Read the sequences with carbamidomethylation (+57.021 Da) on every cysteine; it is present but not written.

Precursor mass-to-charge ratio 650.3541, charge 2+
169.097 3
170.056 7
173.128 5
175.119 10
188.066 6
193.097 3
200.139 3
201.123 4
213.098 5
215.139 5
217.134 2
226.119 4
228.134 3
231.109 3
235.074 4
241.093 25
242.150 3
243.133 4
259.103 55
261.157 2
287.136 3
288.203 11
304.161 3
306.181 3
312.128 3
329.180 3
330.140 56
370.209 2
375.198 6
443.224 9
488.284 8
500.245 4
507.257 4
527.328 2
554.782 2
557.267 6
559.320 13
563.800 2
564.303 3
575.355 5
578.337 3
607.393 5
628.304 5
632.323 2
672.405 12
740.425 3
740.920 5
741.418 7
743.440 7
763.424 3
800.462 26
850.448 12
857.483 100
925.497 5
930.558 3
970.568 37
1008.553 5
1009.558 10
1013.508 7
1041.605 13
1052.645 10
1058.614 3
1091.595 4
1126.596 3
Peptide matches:
1. [+43.0058]-GSAALGGALALAER (confident, 99%)
Molecular formula: C54H94N18O19
Mass error: -0.5 ppm
Share of listed intensity explained: 71%
Backbone bonds with an ion: 12 of 13
Taxon: Homo sapiens
Order not shown by the fragments: G1-S2
Peaks accounted for:
b2-H2O 170.056
y1 175.119
b2 188.066
int. LGG 228.134
a3 231.109
b3-H2O 241.093
int. ALG 242.150
b3 259.103
y2-NH3 287.136
y2 304.161
b4-H2O 312.128
b4 330.140
y3 375.198
b5 443.224
y4 488.284
b6 500.245
b7 557.267
y5 559.320
b8 628.304
y6 672.405
y7 743.440
y8 800.462
y9 857.483
y10 970.568
y11 1041.605

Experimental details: Organism: Homo sapiens. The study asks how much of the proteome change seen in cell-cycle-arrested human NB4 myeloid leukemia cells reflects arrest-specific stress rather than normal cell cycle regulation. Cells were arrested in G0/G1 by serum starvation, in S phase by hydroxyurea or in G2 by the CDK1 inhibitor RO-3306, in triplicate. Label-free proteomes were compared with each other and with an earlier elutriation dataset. Protease: trypsin. How were the ions fragmented? By HCD.